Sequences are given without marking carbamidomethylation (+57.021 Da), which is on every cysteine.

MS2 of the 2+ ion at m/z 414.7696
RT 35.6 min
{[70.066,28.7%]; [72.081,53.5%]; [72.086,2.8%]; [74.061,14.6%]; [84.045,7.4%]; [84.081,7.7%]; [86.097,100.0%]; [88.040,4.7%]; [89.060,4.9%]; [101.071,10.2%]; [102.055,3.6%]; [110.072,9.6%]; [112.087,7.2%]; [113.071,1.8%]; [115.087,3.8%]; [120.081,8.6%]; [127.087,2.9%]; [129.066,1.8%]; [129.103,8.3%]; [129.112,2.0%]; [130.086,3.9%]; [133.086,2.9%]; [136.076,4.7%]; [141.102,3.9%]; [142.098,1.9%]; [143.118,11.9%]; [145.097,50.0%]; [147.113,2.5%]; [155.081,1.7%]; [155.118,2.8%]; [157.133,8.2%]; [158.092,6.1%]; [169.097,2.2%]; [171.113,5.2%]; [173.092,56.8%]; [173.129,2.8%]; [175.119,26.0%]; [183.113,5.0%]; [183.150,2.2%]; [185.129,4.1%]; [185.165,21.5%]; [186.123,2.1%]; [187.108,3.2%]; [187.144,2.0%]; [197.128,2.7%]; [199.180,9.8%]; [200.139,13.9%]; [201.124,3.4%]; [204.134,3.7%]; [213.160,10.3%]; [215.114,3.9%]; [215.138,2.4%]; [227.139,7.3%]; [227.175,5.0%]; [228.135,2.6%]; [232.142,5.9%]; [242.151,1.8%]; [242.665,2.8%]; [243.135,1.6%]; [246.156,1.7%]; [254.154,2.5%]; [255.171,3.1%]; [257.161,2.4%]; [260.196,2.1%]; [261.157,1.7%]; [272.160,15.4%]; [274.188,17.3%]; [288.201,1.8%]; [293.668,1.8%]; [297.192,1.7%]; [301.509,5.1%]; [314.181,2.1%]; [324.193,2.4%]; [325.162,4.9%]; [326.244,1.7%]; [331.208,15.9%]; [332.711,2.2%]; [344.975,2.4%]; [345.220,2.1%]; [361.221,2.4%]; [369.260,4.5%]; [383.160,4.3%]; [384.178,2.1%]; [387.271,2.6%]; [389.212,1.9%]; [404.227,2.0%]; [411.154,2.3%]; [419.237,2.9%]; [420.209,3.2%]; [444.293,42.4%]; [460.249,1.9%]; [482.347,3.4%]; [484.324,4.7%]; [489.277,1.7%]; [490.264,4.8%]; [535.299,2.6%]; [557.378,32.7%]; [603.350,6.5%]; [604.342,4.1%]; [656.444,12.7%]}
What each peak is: 72.081: imm(V), 74.061: a1, 86.097: imm(L/I), 112.087: imm(R-NH3), 129.112: imm(R), 143.118: int AV-CO, 145.097: a2, 155.081: b2-H2O, 158.092: y1-NH3, 171.113: int AV, 173.092: b2, 175.119: y1, 185.165: int VI-CO, 199.180: int IL-CO, 213.160: int VI, 215.114: y2-NH3, 227.175: int IL, 232.142: y2, 254.154: b3-H2O, 272.160: b3, 314.181: y3-NH3, 326.244: int VIL, 331.208: y3, 444.293: y4, 557.378: y5, 656.444: y6
Top candidate: TAVILVGR (very strong)
Modified residues: none | Calculated monoisotopic mass: 827.5229 Da | Backbone bonds with an ion: 6 of 7 | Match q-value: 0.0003 | Source protein: Precorrin-4 C(11)-methyltransferase (cobM, A0ABY6I4G3) | Residues: 220-227 | Observed mass: 827.525 Da

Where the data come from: The origin of the sample is Streptomyces peucetius subsp. caesius. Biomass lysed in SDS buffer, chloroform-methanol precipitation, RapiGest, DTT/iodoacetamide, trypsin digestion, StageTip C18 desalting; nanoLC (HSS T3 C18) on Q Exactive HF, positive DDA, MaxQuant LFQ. Protein digestion was performed with trypsin. Fragmentation was carried out by HCD, with Q Exactive HF as the instrument.